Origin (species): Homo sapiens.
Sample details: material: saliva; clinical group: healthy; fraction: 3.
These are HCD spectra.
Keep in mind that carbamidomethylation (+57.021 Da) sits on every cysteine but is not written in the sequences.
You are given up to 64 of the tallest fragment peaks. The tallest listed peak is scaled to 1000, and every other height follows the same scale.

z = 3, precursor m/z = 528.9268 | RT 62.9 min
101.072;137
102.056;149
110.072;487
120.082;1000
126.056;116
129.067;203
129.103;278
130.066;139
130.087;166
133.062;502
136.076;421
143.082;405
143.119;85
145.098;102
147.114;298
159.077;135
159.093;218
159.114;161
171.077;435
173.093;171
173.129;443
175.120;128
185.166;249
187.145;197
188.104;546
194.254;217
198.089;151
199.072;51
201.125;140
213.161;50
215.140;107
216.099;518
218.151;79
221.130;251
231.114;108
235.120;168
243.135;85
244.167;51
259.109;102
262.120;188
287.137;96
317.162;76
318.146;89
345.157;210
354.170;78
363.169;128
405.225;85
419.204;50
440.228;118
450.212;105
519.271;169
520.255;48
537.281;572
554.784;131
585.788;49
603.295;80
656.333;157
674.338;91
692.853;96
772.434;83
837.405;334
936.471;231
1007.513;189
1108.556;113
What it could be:
* NTFNTAVYHPHGLN (confidence 99%)
Modified residues: none
Elemental formula: C71H101N21O21
Theoretical neutral mass: 1583.7481 Da
Error: +6.6 ppm
Bond coverage: 10 of 13
Protein match: Mucin-21 (MUC21, Q5SSG8)
Location: 510-523
Taxon: Homo sapiens
Peak annotations:
- 110.072: H immonium
- 120.082: F immonium
- 133.062: y1
- 136.076: Y immonium
- 145.098: int TA-CO
- 173.093: int TA
- 188.104: a2
- 198.089: b2-H2O
- 199.072: b2-NH3
- 216.099: b2
- 235.120: int HP
- 262.120: int FN
- 287.137: int NTA
- 345.157: b3-H2O
- 363.169: b3
- 405.225: int PHGL
- 419.204: y7 2+
- 440.228: y4
- 520.255: y5-NH3
- 537.281: y5
- 554.784: y10 2+
- 603.295: y11-NH3 2+
- 674.338: y6
- 837.405: y7
- 936.471: y8
- 1007.513: y9
- 1108.556: y10